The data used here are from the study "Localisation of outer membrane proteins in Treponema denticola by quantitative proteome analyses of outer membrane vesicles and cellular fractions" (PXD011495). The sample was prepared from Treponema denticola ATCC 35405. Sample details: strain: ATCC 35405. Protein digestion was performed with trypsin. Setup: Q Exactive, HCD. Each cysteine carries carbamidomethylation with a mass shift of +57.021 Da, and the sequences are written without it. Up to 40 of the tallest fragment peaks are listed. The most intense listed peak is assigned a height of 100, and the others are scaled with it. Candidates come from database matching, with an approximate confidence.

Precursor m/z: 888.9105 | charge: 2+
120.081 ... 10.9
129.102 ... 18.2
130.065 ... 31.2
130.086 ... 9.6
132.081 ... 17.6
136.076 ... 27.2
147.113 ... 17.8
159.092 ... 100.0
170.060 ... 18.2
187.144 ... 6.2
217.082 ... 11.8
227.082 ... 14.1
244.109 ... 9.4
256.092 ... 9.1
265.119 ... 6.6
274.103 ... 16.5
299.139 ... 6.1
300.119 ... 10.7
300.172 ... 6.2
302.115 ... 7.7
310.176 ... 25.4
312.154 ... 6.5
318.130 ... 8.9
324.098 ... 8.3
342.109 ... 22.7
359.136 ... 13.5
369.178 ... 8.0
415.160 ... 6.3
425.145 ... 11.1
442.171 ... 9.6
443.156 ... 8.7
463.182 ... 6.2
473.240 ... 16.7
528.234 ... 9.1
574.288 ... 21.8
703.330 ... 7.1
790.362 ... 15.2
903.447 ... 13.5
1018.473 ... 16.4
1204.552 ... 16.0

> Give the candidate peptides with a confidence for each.
1) WGDTLWDLSETYYK: 99%

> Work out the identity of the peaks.
159.092 -> imm W, 136.076 -> imm Y, 310.176 -> y2, 574.288 -> y4, 129.102 -> y1-H2O, 147.113 -> y1, 473.240 -> y3, 274.103 -> internal-GDT, 1018.473 -> y8, 1204.552 -> y9, 790.362 -> y6, 359.136 -> b3, 903.447 -> y7, 217.082 -> internal-DT, 300.119 -> internal-SET-H2O, 442.171 -> b4-H2O, 130.086 -> y1-NH3, 244.109 -> b2, 256.092 -> internal-GDT-H2O, 318.130 -> internal-SET, 302.115 -> internal-WD, 703.330 -> y5, 265.119 -> internal-TY, 300.172 -> internal-LW